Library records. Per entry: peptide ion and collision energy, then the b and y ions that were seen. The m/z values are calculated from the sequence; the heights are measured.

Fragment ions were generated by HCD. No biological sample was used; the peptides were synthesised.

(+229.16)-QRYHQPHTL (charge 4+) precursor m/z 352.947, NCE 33
132.10 17 y1
233.15 10 y2
257.67 48 b2++
272.16 9 b4+++
314.84 19 b5+++
339.20 14 b3++
347.19 2 b6+++
358.23 7 b1
370.21 10 y3
392.88 4 b7+++
407.73 100 b4++
426.56 4 b8+++
467.26 7 y4
471.76 84 b5++
514.33 3 b2
520.29 9 b6++
588.81 5 b7++
677.39 10 b3
814.45 5 b4
942.51 2 b5

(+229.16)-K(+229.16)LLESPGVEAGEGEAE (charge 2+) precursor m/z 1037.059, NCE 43
148.06 45 y1
219.10 49 y2
405.16 1 y4
587.43 100 b1
641.91 32 b8++
700.51 47 b2
706.43 37 b9++
741.95 8 b10++
770.46 4 b11++
813.60 34 b3
834.98 1 b12++
942.64 56 b4
1029.67 32 b5
1126.72 3 b6
1183.75 16 b7
1282.81 4 b8
1411.86 3 b9

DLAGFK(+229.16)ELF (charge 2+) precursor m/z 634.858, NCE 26
166.09 17 y1
229.12 78 b2
300.16 27 b3
357.18 11 b4
408.21 15 y3
495.78 24 b7++
520.80 16 y7++
552.32 21 b8++
765.47 33 y4
861.50 18 b6
912.54 21 y5
969.56 100 y6
990.55 32 b7
1040.60 40 y7

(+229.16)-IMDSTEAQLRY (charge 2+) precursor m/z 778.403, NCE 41
182.08 5 y1
338.18 12 y2
343.25 62 b1
451.27 11 y3
474.29 26 b2
579.32 6 y4
589.32 100 b3
650.36 52 y5
676.35 39 b4
687.87 5 b10++
777.40 48 b5
779.40 9 y6
880.45 11 y7
906.44 90 b6
967.48 98 y8
977.48 45 b7
1082.51 20 y9
1105.54 21 b8
1213.55 34 y10

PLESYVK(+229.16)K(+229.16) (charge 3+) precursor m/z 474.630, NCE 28
211.14 15 b2
340.19 6 b3
367.27 7 y2++
376.28 11 y1
416.80 13 y3++
427.22 2 b4
498.34 14 y4++
523.81 1 b7++
541.85 39 y5++
606.37 100 y6++
662.92 37 y7++

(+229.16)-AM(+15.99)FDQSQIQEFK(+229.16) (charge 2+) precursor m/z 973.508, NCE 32
301.21 73 b1
376.28 100 y1
448.24 24 b2
523.34 89 y2
595.31 8 b3
652.39 43 y3
710.34 37 b4
780.45 47 y4
838.40 8 b5
893.53 23 y5
925.43 6 b6
1021.59 11 y6
1053.49 8 b7
1108.62 12 y7
1166.57 6 b8
1236.68 23 y8
1294.63 2 b9
1351.71 6 y9
1423.67 3 b10
1498.77 4 y10

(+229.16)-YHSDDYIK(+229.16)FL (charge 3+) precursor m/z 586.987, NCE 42
132.10 2 y1
265.65 25 b2++
279.17 4 y2
309.17 13 b3++
366.68 38 b4++
393.23 31 b1
424.19 100 b5++
505.72 6 b6++
530.29 25 b2
617.32 4 b3
636.43 39 y3
732.35 6 b4
740.90 1 b8++
749.51 8 y4
847.38 35 b5
912.58 2 y5
1010.44 6 b6

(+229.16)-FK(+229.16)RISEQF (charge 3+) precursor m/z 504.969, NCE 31
166.09 67 y1
294.14 6 y2
367.75 10 b2++
377.24 17 b1
445.80 8 b3++
502.34 6 b4++
545.86 10 b5++
568.83 12 y7++
610.38 100 b6++
674.41 71 b7++
779.40 8 y6

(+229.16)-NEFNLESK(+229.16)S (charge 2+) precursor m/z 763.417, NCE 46
344.21 75 b1
463.31 20 y2
473.26 100 b2
550.34 29 y3
620.32 43 b3
679.38 12 y4
734.37 82 b4
792.47 6 y5
847.45 16 b5
906.51 4 y6
976.49 10 b6
1053.58 4 y7
1063.53 4 b7

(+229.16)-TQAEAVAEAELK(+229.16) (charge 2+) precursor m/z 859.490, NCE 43
331.22 80 b1
376.28 100 y1
459.28 81 b2
489.36 56 y2
530.31 44 b3
618.40 18 y3
630.36 1 y10++
659.36 96 b4
689.44 25 y4
730.39 88 b5
818.48 11 y5
829.46 42 b6
889.52 21 y6
900.50 24 b7
988.59 8 y7
1029.54 20 b8
1059.62 8 y8
1100.58 10 b9
1188.67 3 y9
1229.62 9 b10
1259.70 4 y10
1342.71 1 b11
1387.76 2 y11